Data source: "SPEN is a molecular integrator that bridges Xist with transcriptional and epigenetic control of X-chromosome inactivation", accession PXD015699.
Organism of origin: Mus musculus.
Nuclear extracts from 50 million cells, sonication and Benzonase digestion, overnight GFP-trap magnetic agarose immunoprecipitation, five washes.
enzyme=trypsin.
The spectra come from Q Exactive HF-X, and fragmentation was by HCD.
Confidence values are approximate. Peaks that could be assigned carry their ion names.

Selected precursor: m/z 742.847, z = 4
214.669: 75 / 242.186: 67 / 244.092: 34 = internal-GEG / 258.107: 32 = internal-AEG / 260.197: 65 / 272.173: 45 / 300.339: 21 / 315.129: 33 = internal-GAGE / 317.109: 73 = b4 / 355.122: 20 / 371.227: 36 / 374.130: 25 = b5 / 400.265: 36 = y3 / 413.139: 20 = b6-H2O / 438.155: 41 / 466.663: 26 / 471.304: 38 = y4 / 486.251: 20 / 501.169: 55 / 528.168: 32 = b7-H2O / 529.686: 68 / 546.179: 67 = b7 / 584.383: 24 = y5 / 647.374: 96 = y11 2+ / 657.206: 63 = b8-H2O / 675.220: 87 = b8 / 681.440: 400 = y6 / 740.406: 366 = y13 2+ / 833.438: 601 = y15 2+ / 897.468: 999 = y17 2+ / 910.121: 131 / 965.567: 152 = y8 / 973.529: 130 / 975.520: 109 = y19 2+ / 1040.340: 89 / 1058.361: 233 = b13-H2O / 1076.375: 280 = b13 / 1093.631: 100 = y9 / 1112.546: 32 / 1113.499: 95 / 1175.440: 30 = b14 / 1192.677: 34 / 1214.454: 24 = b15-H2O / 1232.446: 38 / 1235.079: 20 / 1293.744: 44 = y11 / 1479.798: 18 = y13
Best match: SGGDGGDEAEGSGVGAGEGETVQHFPLARPK, 0.99
Molecular formula: C123H190N38O48
Intensity explained: 78%
Cleavages seen: 16 of 30
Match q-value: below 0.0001
Protein: Zinc finger and BTB domain containing 10 (Zbtb10, E9Q8X5)
Residues: 203-233
Protein's organism: Mus musculus
Measured neutral mass: 2967.359 Da
Order taken from the database: S1-D4, G6-D7, A9-S12, G15-A16, G17-E18, G19-E20, T21-V22, H24-F25, R29-K31